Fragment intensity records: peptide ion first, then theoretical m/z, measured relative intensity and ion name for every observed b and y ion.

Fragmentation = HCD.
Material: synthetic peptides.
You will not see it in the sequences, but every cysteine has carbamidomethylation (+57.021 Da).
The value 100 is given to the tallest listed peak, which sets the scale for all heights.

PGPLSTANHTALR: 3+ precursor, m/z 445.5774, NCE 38
> 155.08,100 "b2"
> 175.12,50 "y1"
> 252.13,6 "b3"
> 288.20,11 "y2"
> 299.18,13 "y5²⁺"
> 356.20,10 "y6²⁺"
> 359.24,34 "y3"
> 365.22,6 "b4"
> 391.72,11 "y7²⁺"
> 442.24,12 "y8²⁺"
> 452.25,2 "b5"
> 460.29,63 "y4"
> 485.76,25 "y9²⁺"
> 542.30,7 "y10²⁺"
> 597.35,42 "y5"
> 619.34,2 "y12²⁺"
> 711.39,33 "y6"
> 738.38,2 "b8"
> 782.43,39 "y7"
> 883.47,36 "y8"
> 970.51,74 "y9"
> 1083.59,21 "y10"

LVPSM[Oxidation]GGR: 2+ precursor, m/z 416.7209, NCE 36
> 175.12,13 "y1"
> 213.16,15 "b2"
> 262.12,5 "y5²⁺"
> 289.16,28 "y3"
> 310.64,59 "y6²⁺"
> 436.20,28 "y4"
> 523.23,100 "y5"
> 620.28,62 "y6"

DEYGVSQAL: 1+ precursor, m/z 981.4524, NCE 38
> 132.10,15 "y1"
> 203.14,6 "y2"
> 245.08,100 "b2"
> 331.20,2 "y3"
> 408.14,30 "b3"
> 465.16,51 "b4"
> 564.23,4 "b5"

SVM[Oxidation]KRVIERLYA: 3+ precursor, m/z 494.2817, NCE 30
> 187.11,18 "b2"
> 309.67,5 "b5²⁺"
> 432.25,10 "y7²⁺"
> 510.30,8 "y8²⁺"
> 574.35,25 "y9²⁺"
> 647.87,100 "y10²⁺"
> 651.35,8 "y5"
> 697.40,8 "y11²⁺"
> 764.43,2 "y6"
> 863.50,2 "y7"

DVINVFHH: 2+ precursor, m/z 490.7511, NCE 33
> 156.08,56 "y1"
> 215.10,84 "b2"
> 293.14,47 "y2"
> 327.16,5 "y5²⁺"
> 328.19,12 "b3"
> 383.70,15 "y6²⁺"
> 433.24,1 "y7²⁺"
> 440.20,46 "y3"
> 442.23,9 "b4"
> 539.27,37 "y4"
> 541.30,4 "b5"
> 653.32,100 "y5"
> 766.40,67 "y6"

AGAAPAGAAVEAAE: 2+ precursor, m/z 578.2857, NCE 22
> 129.07,2 "b2"
> 148.06,100 "y1"
> 200.10,24 "b3"
> 219.10,70 "y2"
> 271.14,49 "b4"
> 290.13,22 "y3"
> 368.19,8 "b5"
> 419.18,23 "y4"
> 439.23,12 "b6"
> 496.25,10 "b7"
> 518.25,12 "y5"
> 567.29,71 "b8"
> 589.28,49 "y6"
> 638.33,21 "b9"
> 660.32,2 "y7"
> 717.34,4 "y8"
> 737.39,25 "b10"
> 788.38,2 "y9"
> 866.44,42 "b11"
> 885.43,44 "y10"
> 937.47,73 "b12"
> 956.47,2 "y11"
> 1008.51,50 "b13"

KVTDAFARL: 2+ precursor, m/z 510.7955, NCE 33
> 132.10,2 "y1"
> 228.17,8 "b2"
> 329.22,1 "b3"
> 359.24,2 "y3"
> 444.25,2 "b4"
> 445.25,2 "b8²⁺"
> 506.31,6 "y4"
> 577.35,35 "y5"
> 692.37,18 "y6"
> 793.42,100 "y7"
> 892.49,43 "y8"

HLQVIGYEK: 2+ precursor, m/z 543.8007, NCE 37
> 147.11,41 "y1"
> 251.15,100 "b2"
> 276.16,24 "y2"
> 324.70,2 "b6²⁺"
> 379.21,25 "b3"
> 439.22,13 "y3"
> 478.28,30 "b4"
> 496.24,38 "y4"
> 591.36,6 "b5"
> 609.32,22 "y5"
> 648.38,18 "b6"
> 708.39,10 "y6"
> 811.45,5 "b7"
> 836.45,11 "y7"
> 940.49,2 "b8"
> 949.54,10 "y8"